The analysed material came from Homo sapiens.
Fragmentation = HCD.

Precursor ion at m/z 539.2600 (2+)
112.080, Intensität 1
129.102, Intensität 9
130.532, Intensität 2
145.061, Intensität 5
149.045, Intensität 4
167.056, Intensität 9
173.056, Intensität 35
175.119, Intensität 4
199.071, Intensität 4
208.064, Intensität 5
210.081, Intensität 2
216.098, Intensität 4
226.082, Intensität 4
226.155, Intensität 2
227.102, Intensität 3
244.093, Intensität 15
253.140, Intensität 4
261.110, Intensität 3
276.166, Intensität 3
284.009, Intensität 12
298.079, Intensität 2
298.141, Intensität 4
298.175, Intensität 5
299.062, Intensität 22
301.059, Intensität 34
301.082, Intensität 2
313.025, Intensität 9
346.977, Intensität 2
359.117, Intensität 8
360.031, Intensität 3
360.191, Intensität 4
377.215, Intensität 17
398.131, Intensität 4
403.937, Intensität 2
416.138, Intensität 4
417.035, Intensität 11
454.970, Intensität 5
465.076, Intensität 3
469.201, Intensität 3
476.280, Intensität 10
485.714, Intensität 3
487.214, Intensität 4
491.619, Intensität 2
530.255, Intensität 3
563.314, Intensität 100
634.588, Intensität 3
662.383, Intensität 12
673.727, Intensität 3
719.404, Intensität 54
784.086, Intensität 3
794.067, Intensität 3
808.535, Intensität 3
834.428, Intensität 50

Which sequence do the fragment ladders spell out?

A precursor at m/z 539.2600 with charge 2+ means a neutral mass of 1076.505 Da.

Here is the y series, read from the C-terminus and starting from water plus a proton (19.018):
y1 175.119: +156.101 = R
y2 276.166: +101.047 = T
y3 377.215: +101.049 = T
y4 476.280: +99.065 = V
y5 563.314: +87.034 = S
y6 662.383: +99.069 = V
y7 719.404: +57.021 = G
y8 834.428: +115.024 = D
Mass difference, last y ion to MH+: 243.08 = a mass that would fit D + Q, or E + N, or G + W

Beginning at a proton (1.007), read the b ions from the N-terminus:
b2 173.056: +172.049 = a mass that would fit D + G
b3 244.093: +71.037 = A
b4 359.117: +115.024 = D
b5 416.138: +57.021 = G

Result: <172.049>ADGVSVTTR, incomplete where a mass is shown.

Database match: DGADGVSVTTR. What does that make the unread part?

172.049: DG, 172.048 by calculation
Total: 1076.510 Da calculated, 1076.505 Da from the precursor.

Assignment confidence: 0.99
Peak labels: {"y_1": 175.119, "y_2": 276.166, "y_3": 377.215, "y_4": 476.280, "y_5": 563.314, "y_6": 662.383, "y_7": 719.404, "y_8": 834.428, "b_2": 173.056, "b_3": 244.093, "b_4": 359.117, "b_5": 416.138, "y_3-NH3": 360.191, "b_3-H2O": 226.082, "b_5-H2O": 398.131, "a_2": 145.061, "a_3": 216.098, "prec-H2O++": 530.255}